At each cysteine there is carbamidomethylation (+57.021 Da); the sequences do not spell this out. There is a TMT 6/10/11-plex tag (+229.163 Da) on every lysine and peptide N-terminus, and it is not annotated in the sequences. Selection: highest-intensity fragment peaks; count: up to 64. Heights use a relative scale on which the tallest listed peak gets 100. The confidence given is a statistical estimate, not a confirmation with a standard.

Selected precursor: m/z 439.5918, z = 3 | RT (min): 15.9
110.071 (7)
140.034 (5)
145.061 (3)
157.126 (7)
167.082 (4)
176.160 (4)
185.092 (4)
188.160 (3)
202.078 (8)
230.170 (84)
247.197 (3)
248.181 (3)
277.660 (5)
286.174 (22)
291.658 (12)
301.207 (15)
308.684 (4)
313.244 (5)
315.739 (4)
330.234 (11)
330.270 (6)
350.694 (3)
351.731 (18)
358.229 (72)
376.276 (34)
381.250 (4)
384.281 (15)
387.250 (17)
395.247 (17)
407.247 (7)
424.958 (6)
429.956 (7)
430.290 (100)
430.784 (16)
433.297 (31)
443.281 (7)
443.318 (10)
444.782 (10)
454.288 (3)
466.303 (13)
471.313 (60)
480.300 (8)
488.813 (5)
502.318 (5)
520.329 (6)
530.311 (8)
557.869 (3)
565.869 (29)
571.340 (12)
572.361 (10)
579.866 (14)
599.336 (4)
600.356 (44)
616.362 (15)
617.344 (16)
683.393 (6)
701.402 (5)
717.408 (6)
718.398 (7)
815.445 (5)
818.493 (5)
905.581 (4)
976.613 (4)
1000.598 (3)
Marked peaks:
  376.28 y1
  433.30 y2
  502.32 y3
  616.36 y4
  308.68 y4^2
  717.41 y5
  358.23 b1
  471.31 b2
  600.36 b3
  701.40 b4
  815.45 b5
  599.34 y4-NH3
  350.69 y5-NH3^2
  454.29 b2-NH3
  683.39 b4-H2O
  330.23 a1
  443.32 a2
  572.36 a3
  230.17 intact tag
Potential peptides:
#1 QLETNS[Dehydrated]GK 90%
Modified residues: dehydration on S6
Formula: C51[13C]8H99N13[15N]2O18
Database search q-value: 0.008
Measured neutral mass: 1315.754 Da

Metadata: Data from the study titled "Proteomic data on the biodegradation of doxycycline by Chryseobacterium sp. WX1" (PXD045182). The sample was taken from Chryseobacterium sp. P567. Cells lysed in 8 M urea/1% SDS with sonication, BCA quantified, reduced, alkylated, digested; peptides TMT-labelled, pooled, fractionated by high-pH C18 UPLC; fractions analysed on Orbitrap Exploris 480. Conditions of this sample: strain: WX1; material: cells; time: 24 h; medium: doxycycline degradation medium. The protease here was trypsin. These are HCD spectra acquired on Orbitrap Exploris 480.